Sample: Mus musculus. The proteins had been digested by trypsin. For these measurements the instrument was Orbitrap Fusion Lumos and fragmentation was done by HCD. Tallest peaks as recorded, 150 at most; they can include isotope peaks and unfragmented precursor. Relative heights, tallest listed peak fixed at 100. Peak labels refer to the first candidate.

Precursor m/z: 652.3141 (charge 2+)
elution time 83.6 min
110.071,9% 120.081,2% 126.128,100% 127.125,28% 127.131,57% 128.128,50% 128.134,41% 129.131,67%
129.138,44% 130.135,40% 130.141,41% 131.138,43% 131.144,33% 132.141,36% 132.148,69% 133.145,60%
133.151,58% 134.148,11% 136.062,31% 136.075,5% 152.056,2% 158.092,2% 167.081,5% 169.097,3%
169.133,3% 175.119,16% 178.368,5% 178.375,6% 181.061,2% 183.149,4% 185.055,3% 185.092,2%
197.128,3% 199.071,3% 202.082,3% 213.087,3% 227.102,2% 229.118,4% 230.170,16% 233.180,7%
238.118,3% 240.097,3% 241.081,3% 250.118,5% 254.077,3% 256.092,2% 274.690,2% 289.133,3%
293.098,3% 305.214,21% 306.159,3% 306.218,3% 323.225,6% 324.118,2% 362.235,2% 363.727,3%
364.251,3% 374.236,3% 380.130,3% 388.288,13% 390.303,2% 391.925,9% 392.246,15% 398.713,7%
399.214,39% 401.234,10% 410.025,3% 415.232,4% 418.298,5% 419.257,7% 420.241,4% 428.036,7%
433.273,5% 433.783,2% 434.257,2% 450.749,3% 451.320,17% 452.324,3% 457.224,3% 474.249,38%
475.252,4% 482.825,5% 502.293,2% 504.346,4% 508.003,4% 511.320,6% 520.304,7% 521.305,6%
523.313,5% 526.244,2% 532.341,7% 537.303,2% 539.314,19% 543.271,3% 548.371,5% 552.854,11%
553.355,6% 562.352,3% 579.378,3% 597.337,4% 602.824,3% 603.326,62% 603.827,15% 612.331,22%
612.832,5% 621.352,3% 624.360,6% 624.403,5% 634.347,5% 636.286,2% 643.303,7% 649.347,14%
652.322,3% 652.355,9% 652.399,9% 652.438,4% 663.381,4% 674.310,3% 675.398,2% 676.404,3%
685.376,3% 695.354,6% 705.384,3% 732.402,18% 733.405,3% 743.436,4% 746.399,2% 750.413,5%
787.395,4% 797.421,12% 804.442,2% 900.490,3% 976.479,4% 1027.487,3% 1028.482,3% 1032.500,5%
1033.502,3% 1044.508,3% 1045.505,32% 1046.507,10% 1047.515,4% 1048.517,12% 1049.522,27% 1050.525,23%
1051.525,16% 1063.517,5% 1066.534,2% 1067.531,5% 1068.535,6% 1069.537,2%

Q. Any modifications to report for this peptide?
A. Yes, the peptide bears a TMTpro tag on the N-terminus and phosphorylation on S4.

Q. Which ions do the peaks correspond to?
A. 126.128 [reporter ion] | 127.125 [reporter ion] | 127.131 [reporter ion] | 128.128 [reporter ion] | 128.134 [reporter ion] | 129.131 [reporter ion] | 129.138 [reporter ion] | 130.135 [reporter ion] | 130.141 [reporter ion] | 131.138 [reporter ion] | 131.144 [reporter ion] | 132.141 [reporter ion] | 132.148 [reporter ion] | 133.145 [reporter ion] | 133.151 [reporter ion] | 134.148 [reporter ion] | 158.092 [y1-NH3] | 175.119 [y1] | 229.118 [y4-NH3++] | 289.133 [y2-NH3] | 305.214 [intact tag] | 306.159 [y2] | 306.218 [intact tag isotope] | 419.257 [b1] | 457.224 [y4-NH3] | 474.249 [y4] | 475.252 [y4 isotope] | 504.346 [a2] | 532.341 [b2] | 543.271 [y5-H3PO4] | 603.326 [parent-H3PO4++] | 603.827 [parent-H3PO4++ isotope] | 643.303 [parent-H2O++] | 663.381 [b3] | 674.310 [y6-H3PO4] | 732.402 [b4-H3PO4] | 733.405 [b4-H3PO4 isotope] | 787.395 [y7-H3PO4] | 900.490 [b6-H3PO4]

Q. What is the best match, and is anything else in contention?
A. (+304.21)-NLMS(+79.97)PAMR 0.99